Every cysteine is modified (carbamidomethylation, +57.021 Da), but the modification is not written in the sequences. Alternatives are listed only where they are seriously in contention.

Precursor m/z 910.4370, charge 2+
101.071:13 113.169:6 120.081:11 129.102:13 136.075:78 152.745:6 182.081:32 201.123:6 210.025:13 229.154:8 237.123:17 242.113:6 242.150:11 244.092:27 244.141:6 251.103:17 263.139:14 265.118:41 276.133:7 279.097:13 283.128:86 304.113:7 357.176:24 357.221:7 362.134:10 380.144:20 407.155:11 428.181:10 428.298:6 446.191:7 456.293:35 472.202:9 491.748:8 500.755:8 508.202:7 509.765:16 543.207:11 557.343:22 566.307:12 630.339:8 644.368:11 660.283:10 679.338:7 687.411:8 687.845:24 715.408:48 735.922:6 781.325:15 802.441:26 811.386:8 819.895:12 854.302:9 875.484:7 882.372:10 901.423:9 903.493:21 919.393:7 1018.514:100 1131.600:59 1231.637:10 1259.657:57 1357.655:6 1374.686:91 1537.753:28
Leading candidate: SRIVTSASTDLQDYTY (prob. 99%)
Elemental formula: C78H122N20O30; Calculated mass: 1818.8636 Da; Share of listed intensity explained: 85%; Bond coverage: 14 of 15; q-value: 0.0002; Precursor neutral mass: 1818.859 Da
Annotation:
y1 182.08
y2 283.13
y3 446.19
b2 244.14
b3 357.22
b4 456.29
b5 557.34
b6 644.37
b7 715.41
b8 802.44
b9 903.49
b10 1018.51
b10(2+) 509.77
b11 1131.60
b11(2+) 566.31
b12 1259.66
b12(2+) 630.34
b13 1374.69
b13(2+) 687.85
b14 1537.75
b15(2+) 819.90
y2-18 265.12
y3-18 428.18
y4-18 543.21
b10-18(2+) 500.76
b13-17 1357.66
b13-17(2+) 679.34
b15-17(2+) 811.39
a4 428.30
a7 687.41
p-18(2+) 901.42
int VT 201.12
int LQ 242.15
int QD 244.09
int DY-28 251.10
int DY 279.10
int STD 304.11
int DLQ 357.18
int DYT-18 362.13
int DYT 380.14
int QDY 407.16
int DLQD 472.20
int QDYT 508.20
imm. Q 101.07
imm. Y 136.08

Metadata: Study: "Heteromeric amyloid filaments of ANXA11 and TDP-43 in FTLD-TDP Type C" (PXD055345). Biological source: Homo sapiens. Conditions of this sample: material: prefrontal cortex, sarkosyl-insoluble filament extract; clinical group: FTLD-TDP type C; extract: sarkosyl-insoluble, chymotrypsin digest; fraction: 2. Proteolysis was carried out with chymotrypsin. Acquisition details: instrument Q Exactive Plus, fragmentation HCD.